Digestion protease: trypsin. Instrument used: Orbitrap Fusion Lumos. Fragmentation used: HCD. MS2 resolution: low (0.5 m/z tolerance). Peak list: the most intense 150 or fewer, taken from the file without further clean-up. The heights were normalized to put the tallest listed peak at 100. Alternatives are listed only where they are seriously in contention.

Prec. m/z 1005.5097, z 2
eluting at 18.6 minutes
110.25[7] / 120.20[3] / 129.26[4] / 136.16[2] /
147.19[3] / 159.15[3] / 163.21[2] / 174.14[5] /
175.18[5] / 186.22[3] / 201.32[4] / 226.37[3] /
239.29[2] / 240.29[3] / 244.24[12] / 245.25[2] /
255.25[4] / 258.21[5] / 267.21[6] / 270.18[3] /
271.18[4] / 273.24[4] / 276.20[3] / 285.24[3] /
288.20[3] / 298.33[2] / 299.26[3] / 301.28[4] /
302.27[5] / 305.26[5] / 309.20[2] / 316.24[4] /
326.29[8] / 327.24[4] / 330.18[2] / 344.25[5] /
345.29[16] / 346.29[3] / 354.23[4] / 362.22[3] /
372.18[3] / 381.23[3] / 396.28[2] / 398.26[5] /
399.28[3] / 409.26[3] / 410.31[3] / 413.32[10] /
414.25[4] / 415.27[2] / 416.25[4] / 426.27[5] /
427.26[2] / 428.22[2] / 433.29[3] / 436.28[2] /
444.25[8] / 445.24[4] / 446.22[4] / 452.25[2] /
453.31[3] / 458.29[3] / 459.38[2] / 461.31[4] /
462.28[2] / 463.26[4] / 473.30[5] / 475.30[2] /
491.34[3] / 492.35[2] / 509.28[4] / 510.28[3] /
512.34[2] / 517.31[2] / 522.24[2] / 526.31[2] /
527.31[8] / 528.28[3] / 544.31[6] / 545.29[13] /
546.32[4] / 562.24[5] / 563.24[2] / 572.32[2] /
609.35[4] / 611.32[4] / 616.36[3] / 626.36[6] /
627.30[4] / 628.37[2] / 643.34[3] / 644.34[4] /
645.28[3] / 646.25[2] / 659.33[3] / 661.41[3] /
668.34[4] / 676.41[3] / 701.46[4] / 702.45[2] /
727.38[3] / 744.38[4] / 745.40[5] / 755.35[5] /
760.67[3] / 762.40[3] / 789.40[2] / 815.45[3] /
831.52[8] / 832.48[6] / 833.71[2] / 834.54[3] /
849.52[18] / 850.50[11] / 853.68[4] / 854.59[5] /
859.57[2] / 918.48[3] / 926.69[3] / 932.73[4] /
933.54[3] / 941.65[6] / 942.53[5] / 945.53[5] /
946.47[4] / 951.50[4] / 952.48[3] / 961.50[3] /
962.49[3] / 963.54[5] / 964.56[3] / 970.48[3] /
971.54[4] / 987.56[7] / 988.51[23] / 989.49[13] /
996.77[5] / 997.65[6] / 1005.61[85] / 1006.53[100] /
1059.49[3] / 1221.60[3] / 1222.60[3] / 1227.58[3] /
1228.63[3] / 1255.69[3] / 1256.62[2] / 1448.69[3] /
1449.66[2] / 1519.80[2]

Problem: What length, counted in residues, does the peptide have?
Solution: Peptide length = 20 residues.

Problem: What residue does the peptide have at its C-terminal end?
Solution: K = lysine.

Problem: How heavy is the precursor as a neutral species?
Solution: Multiplying (m/z − 1.00728) by 2 gives a neutral mass of 2009.005 Da.

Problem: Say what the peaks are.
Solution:
- y1 +K, 147.19
- y2 +E, 276.20
- y3 +H, 413.32
- y5 +PT, 611.32
- y6 +G, 668.34
- y7 +S, 755.35
- y8 +V, 854.59
- y9 +P, 951.50
- y11 +NR, 1221.60
- y13 +NI, 1448.69
- y14 +A, 1519.80
- b2 +SA, 159.15
- b4 +GG, 273.24
- b5 +A, 344.25
- b6 +F, 491.34
- b7 +A, 562.24
- b8 +N, 676.41
- b9 +I, 789.40
- b11 +NR, 1059.49
- b13 +PV, 1255.69
- b5-H2O, 326.29
- b6-H2O, 473.30
- b7-H2O, 544.31
- b8-NH3, 659.33
- a5, 316.24
- a6, 463.26
- y10-H2O++ or b7-NH3, 545.29
- precursor-H2O++, 996.77
- immonium H, 110.25
- immonium F, 120.20
- b7 M+1, 563.24
- y9 M+1, 952.48
- b13 M+1, 1256.62
- y13 M+1, 1449.66

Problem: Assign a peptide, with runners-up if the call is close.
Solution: SAGGAFANINRPVSGPTHEK [very strong, 99%]

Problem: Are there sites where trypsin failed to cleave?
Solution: It has none.

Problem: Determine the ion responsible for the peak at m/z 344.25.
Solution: The signal at m/z 344.25 is annotated b5: the first 5 residues (SAGGA), charge 1+.

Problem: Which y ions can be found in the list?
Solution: y1, y2, y3, y5, y6, y7, y8, y9, y11, y13 and y14.